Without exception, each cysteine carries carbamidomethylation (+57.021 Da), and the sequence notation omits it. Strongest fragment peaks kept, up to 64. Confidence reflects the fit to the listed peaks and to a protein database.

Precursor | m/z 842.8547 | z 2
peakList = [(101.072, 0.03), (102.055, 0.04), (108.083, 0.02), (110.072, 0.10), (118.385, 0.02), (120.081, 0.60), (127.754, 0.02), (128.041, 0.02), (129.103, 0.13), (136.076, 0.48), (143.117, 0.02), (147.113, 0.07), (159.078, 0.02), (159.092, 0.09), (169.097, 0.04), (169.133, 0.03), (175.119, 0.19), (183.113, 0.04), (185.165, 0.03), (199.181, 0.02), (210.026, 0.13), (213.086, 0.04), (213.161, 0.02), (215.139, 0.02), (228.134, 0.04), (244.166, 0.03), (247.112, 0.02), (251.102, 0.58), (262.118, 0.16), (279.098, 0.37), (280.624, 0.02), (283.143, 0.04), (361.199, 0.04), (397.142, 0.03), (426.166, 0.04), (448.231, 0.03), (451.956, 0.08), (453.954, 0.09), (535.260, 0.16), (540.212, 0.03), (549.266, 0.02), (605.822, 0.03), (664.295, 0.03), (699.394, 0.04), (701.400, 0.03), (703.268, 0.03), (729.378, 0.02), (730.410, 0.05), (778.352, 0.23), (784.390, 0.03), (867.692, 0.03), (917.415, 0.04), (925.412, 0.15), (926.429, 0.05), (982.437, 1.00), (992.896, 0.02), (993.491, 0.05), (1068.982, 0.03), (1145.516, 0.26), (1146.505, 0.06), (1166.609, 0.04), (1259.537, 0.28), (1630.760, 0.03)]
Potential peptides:
#1 DYFNYGFNESSWR	high
Modifications: none
Chemical formula: C78H97N19O24
Theoretical neutral mass: 1683.6954 Da
Error: -0.3 ppm
Explained intensity: 73%
Backbone bonds with an ion: 11 of 12
Observed mass: 1683.695 Da
Labelled peaks: {"102.055": "imm. E", "120.081": "imm. F", "136.076": "imm. Y", "159.092": "imm. W", "175.119": "y1", "251.102": "a2", "262.118": "int FN", "279.098": "b2", "361.199": "y2", "426.166": "b3", "448.231": "y3", "535.260": "y4", "540.212": "b4", "664.295": "y5", "703.268": "b5", "778.352": "y6", "925.412": "y7", "982.437": "y8", "1145.516": "y9", "1259.537": "y10"}

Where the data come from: Sample source (organism): Trypanosoma brucei. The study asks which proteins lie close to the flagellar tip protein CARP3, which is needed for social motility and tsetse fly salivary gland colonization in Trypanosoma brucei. Experimental condition: material: cells; time: bloodstream form. The digesting enzyme was trypsin. Instrument for these spectra: Q Exactive. Processing: isotope clusters collapsed and converted to charge 1; other peaks left as measured.